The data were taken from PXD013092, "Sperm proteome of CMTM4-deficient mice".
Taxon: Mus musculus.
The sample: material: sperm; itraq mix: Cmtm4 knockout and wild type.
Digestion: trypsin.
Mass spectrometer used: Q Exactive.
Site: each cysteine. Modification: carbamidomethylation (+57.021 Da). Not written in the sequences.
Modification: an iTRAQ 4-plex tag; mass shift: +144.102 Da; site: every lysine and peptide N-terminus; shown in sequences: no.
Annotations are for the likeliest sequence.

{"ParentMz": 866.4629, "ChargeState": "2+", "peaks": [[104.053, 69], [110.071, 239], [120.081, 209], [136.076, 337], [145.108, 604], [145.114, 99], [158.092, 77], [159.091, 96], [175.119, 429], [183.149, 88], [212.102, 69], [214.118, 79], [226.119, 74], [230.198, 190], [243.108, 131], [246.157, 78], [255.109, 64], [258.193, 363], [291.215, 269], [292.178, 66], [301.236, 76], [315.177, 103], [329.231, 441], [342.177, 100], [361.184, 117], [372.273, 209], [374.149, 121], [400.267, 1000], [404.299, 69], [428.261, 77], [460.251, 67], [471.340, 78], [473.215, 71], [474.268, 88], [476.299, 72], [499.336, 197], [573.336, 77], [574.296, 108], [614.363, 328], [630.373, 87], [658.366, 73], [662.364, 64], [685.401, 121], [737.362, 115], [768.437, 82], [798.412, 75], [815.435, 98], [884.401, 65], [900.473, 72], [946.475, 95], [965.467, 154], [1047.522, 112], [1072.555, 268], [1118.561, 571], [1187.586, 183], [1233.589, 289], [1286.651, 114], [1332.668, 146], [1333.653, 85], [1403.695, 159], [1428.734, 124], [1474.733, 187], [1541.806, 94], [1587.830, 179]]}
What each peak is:
y1 +R: 175.119
y3 +AS(fo): 361.184
y4 +L: 474.268
y5 +V: 573.336
y7 +NQ: 815.435
y8 +M: 946.475
y9 +T: 1047.522
y10 +A: 1118.561
y11 +D: 1233.589
y12 +V: 1332.668
y13 +A: 1403.695
y14 +A: 1474.733
b1 +L: 258.193
b2 +A: 329.231
b3 +A: 400.267
b4 +V: 499.336
b5 +D: 614.363
b6 +A: 685.401
y1-NH3: 158.092
y7-NH3: 798.412
b7-H2O: 768.437
a1: 230.198
a2: 301.236
a3: 372.273
a4: 471.340
internal NQ: 243.108
internal NQV: 342.177
internal MNQ: 374.149
internal MNQV: 473.215
immonium M: 104.053
cleaved tag: 145.108
Plausible peptides:
- LAAVDATMNQVLAS(fo)R: 0.85
PTMs: formylation on S14 | Error: +0.3 ppm | Explained intensity: 63% | Cleavages seen: 12 of 14 | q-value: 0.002 | Protein match: Protein disulfide-isomerase A6 (Pdia6, Q3TML0) | Position in protein: 222-236 | Neutral mass: 1730.911 Da